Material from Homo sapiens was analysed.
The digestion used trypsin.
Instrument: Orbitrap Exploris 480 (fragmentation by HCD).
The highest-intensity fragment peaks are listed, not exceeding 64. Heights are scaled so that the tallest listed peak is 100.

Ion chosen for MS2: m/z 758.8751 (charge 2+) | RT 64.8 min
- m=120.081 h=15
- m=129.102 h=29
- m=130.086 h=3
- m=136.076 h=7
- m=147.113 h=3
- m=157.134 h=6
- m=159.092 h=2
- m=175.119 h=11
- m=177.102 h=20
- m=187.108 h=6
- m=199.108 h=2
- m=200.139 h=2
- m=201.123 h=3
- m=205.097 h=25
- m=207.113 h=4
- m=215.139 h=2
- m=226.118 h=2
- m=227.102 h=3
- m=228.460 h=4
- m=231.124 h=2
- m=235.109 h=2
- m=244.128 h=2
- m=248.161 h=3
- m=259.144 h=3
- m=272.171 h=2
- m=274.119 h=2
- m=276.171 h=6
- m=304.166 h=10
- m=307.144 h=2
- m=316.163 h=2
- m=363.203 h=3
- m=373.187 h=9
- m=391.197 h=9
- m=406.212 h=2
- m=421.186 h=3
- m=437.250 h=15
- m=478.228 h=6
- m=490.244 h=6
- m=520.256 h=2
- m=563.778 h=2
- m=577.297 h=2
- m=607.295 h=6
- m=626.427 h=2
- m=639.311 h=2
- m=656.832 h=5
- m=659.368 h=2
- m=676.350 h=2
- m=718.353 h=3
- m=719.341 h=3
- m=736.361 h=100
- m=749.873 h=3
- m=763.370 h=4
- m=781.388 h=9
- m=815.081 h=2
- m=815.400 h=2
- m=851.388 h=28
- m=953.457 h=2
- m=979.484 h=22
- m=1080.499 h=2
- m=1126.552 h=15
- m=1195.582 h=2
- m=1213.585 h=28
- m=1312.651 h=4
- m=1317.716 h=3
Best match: GFVSFKDPSDYVR, 0.99
PTMs: none
Precursor mass error: -0.1 ppm
Explained intensity: 80%
Source protein: RNA-binding protein 42 (RBM42, Q9BTD8)
Position in protein: 425-437
Protein's organism: Homo sapiens
Precursor neutral mass: 1515.736 Da
Cleavage: one end was not made by the enzyme
Order not shown by the fragments: G1-F2, S9-D10, Y11-V12
Identified fragments: 175.119 (y1 +R) | 437.250 (y3 +YV) | 639.311 (y5 +SD) | 736.361 (y6 +P) | 851.388 (y7 +D) | 979.484 (y8 +K) | 490.244 (y8(2+)) | 1126.552 (y9 +F) | 563.778 (y9(2+)) | 1213.585 (y10 +S) | 607.295 (y10(2+)) | 1312.651 (y11 +V) | 656.832 (y11(2+)) | 205.097 (b2 +GF) | 304.166 (b3 +V) | 391.197 (b4 +S) | 781.388 (b7 +FKD) | 1080.499 (b10 +PSD) | 718.353 (y6-H2O) | 719.341 (y6-NH3) | 1195.582 (y10-H2O) | 373.187 (b4-H2O) | 520.256 (b5-H2O) | 763.370 (b7-H2O) | 177.102 (a2) | 276.171 (a3) | 363.203 (a4) | 749.873 (p-H2O(2+)) | 187.108 (int. VS) | 207.113 (int. SF-CO) | 235.109 (int. SF) | 244.128 (int. KD) | 478.228 (int. SFKD) | 120.081 (immonium F) | 136.076 (immonium Y)